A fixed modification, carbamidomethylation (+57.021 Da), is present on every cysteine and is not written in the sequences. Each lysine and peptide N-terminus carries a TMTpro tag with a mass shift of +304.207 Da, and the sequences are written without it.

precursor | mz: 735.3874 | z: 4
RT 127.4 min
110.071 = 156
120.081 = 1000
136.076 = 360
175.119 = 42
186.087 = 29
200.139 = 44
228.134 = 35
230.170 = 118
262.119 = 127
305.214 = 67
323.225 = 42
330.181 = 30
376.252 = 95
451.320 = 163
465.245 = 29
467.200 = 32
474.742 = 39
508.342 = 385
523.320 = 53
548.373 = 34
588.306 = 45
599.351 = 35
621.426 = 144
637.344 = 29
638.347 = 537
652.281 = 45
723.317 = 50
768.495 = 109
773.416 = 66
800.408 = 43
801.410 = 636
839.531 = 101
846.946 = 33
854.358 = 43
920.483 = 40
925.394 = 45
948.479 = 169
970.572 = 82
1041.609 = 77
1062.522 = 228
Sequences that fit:
1. AFDYFNLAANAGNSHAMAFLGK, very strong, 99%
Mods: only the fixed ones | Monoisotopic mass: 2937.5093 Da | Share of listed intensity explained: 87% | Backbone bonds with an ion: 14 of 21 | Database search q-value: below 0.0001 | Protein's organism: Homo sapiens | Precursor neutral mass: 2937.520 Da | Order not shown by the fragments: L7-A8, A9-H15
Matched peaks: {"imm(F)": 120.081, "b4": 801.410, "b3": 638.347, "y2": 508.342, "imm(Y)": 136.076, "b6": 1062.522, "b5": 948.479, "y1": 451.320, "imm(H)": 110.071, "y3": 621.426, "int(FN)": 262.119, "y4": 768.495, "y5": 839.531, "b1": 376.252, "y6": 970.572, "y7": 1041.609, "whole tag": 305.214, "a4": 773.416, "b2": 523.320, "int(NL-28)": 200.139, "a5": 920.483, "int(NL)": 228.134, "y14^2": 846.946, "int(AN)": 186.087}

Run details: This one is from Homo sapiens. Digestion protease: trypsin. Mass spectrometer: Orbitrap Exploris 480. Fragmentation method: HCD.